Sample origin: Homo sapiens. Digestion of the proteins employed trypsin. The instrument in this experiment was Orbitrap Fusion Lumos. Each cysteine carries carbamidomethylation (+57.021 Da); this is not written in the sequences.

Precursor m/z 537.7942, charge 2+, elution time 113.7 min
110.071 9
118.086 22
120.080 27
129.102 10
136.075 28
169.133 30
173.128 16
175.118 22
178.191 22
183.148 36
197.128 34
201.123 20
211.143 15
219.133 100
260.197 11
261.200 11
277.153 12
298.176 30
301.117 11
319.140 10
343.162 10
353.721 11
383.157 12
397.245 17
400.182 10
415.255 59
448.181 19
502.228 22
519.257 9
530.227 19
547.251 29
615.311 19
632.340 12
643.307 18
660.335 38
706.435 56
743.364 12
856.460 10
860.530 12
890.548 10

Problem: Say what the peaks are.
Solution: y1 at 118.086, y2 at 219.133, y4 at 415.255, b3 at 319.140, b4 at 448.181, b5 at 547.251, b6 at 660.335, b8 at 856.460, y2-H2O at 201.123, y4-H2O at 397.245, b5-NH3 at 530.227, b6-NH3 at 643.307, a5 at 519.257, a6 at 632.340, internal-PV-CO at 169.133, internal-IP-CO at 183.148, internal-PV at 197.128, internal-IP at 211.143, internal-PVT at 298.176, internal-NEV at 343.162, internal-GNEV at 400.182, imm. F at 120.080

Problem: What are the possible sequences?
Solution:
1) FGNEVIPVTV, probability 99%

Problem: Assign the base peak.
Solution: The ion y2 accounts for m/z 219.133: the last 2 residues (TV), charge 1+.

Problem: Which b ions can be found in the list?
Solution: b3, b4, b5, b6 and b8.

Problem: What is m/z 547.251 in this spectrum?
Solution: m/z 547.251 is labelled b5, which refers to the first 5 residues (FGNEV), charge 1+.